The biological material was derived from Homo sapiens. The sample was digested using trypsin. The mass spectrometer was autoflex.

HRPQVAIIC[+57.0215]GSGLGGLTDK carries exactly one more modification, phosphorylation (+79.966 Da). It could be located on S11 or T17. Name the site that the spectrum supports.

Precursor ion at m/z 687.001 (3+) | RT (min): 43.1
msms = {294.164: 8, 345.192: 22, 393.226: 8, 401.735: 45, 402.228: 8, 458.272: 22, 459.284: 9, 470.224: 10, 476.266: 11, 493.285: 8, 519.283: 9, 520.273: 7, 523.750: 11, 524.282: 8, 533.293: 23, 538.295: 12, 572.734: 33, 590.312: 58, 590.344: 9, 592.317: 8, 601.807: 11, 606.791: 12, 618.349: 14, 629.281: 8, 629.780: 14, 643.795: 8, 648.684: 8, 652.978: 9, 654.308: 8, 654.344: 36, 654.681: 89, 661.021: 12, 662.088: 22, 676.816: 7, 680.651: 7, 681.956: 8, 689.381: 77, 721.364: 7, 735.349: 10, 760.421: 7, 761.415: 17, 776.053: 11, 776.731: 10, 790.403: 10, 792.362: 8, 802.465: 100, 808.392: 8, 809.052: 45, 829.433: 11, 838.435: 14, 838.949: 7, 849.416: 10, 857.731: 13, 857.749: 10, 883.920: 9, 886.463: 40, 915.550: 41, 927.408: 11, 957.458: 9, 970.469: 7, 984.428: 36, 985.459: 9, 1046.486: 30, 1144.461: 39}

The answer is S11, corresponding to HRPQVAIIC[+57.0215]GS[+79.9663]GLGGLTDK. The site that agrees with y4+ at 476.266, y5+ at 533.293 and y6+ at 590.312 is S11 and not T17.

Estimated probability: 99%
Explained peaks: 294.164 = b2+, 345.192 = b6++, 393.226 = b7-NH3++, 401.735 = b7++, 458.272 = b8++, 476.266 = y4+, 519.283 = b4+, 523.750 = y11-H3PO4++, 533.293 = y5+, 538.295 = b9++, 572.734 = y11++, 590.312 = y6+, 618.349 = b5+, 629.281 = y12++, 654.344 = precursor-H3PO4+++, 676.816 = y13-H2O++, 689.381 = b6+, 735.349 = b13++, 760.421 = y8+, 792.362 = b15++, 802.465 = b7+, 829.433 = y9-H3PO4+, 886.463 = y10-H3PO4+, 915.550 = b8+, 927.408 = y9+, 984.428 = y10+, 1046.486 = y11-H3PO4+, 1144.461 = y11+